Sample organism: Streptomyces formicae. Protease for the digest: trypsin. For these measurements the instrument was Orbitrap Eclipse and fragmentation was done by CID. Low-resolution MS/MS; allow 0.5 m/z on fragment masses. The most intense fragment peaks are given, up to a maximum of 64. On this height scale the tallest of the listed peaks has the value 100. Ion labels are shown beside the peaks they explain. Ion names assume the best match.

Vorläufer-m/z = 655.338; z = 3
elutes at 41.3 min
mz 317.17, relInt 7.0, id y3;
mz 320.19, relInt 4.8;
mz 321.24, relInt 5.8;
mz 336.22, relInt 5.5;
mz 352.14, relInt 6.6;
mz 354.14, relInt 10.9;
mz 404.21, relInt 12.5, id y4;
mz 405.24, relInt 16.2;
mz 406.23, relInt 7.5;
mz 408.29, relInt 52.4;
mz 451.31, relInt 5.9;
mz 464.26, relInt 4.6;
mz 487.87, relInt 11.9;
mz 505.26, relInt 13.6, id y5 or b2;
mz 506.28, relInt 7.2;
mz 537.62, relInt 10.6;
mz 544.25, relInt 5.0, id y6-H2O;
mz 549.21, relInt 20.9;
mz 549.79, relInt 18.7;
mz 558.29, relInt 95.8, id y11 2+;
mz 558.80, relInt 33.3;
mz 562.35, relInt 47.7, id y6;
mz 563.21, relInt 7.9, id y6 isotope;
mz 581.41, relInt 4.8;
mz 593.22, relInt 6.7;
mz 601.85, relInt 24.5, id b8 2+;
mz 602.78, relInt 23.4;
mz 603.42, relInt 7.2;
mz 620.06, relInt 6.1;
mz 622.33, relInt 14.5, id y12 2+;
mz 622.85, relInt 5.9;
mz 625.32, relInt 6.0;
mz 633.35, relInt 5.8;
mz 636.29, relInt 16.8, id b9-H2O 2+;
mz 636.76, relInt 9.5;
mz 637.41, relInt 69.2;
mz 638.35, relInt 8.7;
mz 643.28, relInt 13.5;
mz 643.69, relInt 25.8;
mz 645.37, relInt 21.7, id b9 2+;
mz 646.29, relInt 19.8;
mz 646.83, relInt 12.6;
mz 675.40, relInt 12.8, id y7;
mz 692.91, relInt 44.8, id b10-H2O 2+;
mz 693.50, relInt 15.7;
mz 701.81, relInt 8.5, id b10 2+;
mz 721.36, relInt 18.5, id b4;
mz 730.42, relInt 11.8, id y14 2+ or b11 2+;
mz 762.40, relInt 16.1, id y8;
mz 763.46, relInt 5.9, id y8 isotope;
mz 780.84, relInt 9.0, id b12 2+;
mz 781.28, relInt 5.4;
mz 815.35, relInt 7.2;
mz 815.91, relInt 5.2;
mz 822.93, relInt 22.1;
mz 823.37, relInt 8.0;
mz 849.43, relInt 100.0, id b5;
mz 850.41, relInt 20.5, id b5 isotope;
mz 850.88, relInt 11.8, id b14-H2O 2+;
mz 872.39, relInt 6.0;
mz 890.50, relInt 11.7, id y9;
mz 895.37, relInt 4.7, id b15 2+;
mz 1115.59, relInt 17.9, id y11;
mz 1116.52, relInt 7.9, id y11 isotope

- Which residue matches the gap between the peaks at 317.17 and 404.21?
  Between the peaks lies a gap of 87.04, matching serine (S), for which the residue mass is 87.03.

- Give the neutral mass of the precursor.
  The value is 1962.992 Da, the product of (m/z − 1.00728) and 3.

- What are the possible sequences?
  [TMTpro]-AESEQPQQSLGTSAAR [0.99]

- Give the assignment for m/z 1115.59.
  You are looking at y11 at m/z 1115.59, which corresponds to the last 11 residues (PQQSLGTSAAR), charge 1+.